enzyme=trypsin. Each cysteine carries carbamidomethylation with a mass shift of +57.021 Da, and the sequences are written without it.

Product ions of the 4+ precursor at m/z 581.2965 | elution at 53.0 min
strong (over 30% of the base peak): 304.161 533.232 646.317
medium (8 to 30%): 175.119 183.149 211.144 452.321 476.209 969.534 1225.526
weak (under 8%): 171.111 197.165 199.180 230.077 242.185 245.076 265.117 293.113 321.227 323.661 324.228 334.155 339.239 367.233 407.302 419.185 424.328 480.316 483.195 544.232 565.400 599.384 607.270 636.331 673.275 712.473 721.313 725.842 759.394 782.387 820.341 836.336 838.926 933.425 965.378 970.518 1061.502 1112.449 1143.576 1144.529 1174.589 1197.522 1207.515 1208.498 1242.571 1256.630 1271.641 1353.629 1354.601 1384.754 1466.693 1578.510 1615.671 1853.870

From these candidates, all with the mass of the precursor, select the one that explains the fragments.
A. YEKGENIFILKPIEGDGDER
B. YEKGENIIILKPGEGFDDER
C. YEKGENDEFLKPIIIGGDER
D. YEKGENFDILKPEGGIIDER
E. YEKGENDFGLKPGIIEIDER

(C)
Matched b and y ion counts: 7 for A, 6 for B, 21 for C, 8 for D and 7 for E.

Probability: 99%
Fragment ions:
int. IG 171.11
y1 175.12
int. PI-CO 183.15
int. PI 211.14
int. ND 230.08
int. LK 242.19
int. DE 245.08
a2 265.12
b2 293.11
y2 304.16
y6++ 323.66
int. PII 324.23
int. LKP 339.24
y3 419.19
int. LKPI 452.32
y4 476.21
b8++ 483.20
y5 533.23
b5 607.27
y6 646.32
b6 721.31
b12++ 725.84
y7 759.39
b13++ 782.39
b7 836.34
b14++ 838.93
b8 965.38
y9 969.53
b9 1112.45
b10-H2O 1207.52
b10-NH3 1208.50
b10 1225.53
b11 1353.63